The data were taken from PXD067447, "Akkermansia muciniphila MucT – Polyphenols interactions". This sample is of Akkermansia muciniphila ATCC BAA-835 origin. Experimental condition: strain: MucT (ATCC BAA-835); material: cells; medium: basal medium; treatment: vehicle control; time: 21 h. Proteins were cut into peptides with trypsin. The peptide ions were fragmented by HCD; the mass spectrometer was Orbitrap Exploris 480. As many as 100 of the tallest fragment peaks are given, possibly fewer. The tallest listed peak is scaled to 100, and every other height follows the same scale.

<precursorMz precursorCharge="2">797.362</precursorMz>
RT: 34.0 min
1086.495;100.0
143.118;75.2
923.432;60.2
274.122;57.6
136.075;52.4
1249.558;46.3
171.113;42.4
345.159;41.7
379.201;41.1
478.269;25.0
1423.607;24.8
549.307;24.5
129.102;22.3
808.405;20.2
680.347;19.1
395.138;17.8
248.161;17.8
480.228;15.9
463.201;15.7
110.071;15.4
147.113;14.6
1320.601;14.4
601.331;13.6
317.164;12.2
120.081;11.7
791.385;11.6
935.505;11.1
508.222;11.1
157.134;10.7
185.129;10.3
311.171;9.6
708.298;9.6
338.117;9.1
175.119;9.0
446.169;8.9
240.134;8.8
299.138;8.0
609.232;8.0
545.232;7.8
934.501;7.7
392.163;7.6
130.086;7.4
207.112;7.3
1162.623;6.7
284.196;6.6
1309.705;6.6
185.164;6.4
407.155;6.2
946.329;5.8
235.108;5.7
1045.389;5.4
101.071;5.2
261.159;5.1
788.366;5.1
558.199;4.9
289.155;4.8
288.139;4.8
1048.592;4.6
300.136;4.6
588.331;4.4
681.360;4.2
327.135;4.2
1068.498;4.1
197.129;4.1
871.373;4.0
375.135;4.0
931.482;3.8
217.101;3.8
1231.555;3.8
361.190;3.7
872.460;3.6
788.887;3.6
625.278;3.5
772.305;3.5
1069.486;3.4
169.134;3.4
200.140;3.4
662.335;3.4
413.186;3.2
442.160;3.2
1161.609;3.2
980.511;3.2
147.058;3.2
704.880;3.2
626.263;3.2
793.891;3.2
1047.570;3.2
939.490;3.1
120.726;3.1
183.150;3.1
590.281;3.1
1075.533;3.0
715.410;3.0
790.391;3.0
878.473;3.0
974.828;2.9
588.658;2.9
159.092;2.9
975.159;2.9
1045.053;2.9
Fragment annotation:
ion	m/z
y1	147.113
y2	248.161
y3	379.201
y4	478.269
y5	549.307
y6	680.347
y7	808.405
y8	923.432
y9	1086.495
y10	1249.558
y10^2+	625.278
y11	1320.601
y12	1423.607
b2	171.113
b3	274.122
b4	345.159
b5	508.222
y1-H2O	129.102
y1-NH3	130.086
y3-H2O	361.190
y6-H2O	662.335
y7-H2O	790.391
y7-NH3	791.385
y10-H2O	1231.555
a2	143.118
a4	317.164
a5	480.228
int(AY-CO)	207.112
int(IC)	217.101
int(AY)	235.108
int(ICA)	288.139
int(YY-CO)	299.138
int(YY)	327.135
int(CAY)	338.117
int(DQM)	375.135
int(YDQ)	407.155
int(YYD)	442.160
int(DQMA)	446.169
imm(Q)	101.071
imm(Y)	136.075
Plausible peptides:
1. GICAYYDQMAVMTK | 0.99
Mods: none | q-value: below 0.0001 | From protein: Methylmalonyl-CoA mutase (Amuc_1984, B2UNS9)